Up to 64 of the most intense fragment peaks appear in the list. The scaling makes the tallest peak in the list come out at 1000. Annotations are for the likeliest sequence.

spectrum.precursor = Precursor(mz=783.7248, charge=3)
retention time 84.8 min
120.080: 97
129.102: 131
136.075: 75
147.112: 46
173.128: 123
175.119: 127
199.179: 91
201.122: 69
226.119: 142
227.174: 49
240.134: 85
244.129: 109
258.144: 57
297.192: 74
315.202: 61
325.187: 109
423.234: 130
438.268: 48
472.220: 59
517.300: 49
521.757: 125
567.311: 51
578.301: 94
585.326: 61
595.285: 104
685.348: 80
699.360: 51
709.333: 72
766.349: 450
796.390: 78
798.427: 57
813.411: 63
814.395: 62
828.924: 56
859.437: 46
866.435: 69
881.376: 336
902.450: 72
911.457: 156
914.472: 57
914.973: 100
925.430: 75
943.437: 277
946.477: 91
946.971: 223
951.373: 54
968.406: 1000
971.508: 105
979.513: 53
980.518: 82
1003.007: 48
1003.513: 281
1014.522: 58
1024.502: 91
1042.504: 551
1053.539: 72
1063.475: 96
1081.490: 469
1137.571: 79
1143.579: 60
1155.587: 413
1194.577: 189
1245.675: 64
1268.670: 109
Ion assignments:
imm(F) 120.080
internal-LS-CO 173.128
y1 175.119
internal-LL-CO 199.179
internal-LS 201.122
internal-LL 227.174
y3 423.234
b8^2 472.220
b9^2 521.757
b5-H2O 567.311
b10^2 578.301
b5 585.326
y5 595.285
b6 699.360
y6 709.333
y7 766.349
b7-H2O 796.390
b7 814.395
y8 881.376
b8-H2O 925.430
b8 943.437
y9-NH3 951.373
y9 968.406
b9-H2O 1024.502
b9 1042.504
y10-H2O 1063.475
y10 1081.490
b10-H2O 1137.571
b10 1155.587
y11 1194.577
b11 1268.670
Assignment: EDLKVNDEVLLLSDGNGDFTR
Match probability: 0.99
Modified residues: none; Bonds covered: 14 of 20; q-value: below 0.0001; Organism: Pisum sativum; Measured neutral mass: 2348.153 Da; Order taken from the database: E1-V5, G17-D18, F19-T20

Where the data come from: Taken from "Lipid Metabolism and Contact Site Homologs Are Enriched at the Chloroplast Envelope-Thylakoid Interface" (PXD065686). Organism: Lathyrus oleraceus. Experimental condition: material: chloroplast membrane fraction; extract: sucrose gradient membrane fraction, in-gel tryptic digest. Protease for the digest: trypsin. The peptides were measured on Orbitrap Eclipse.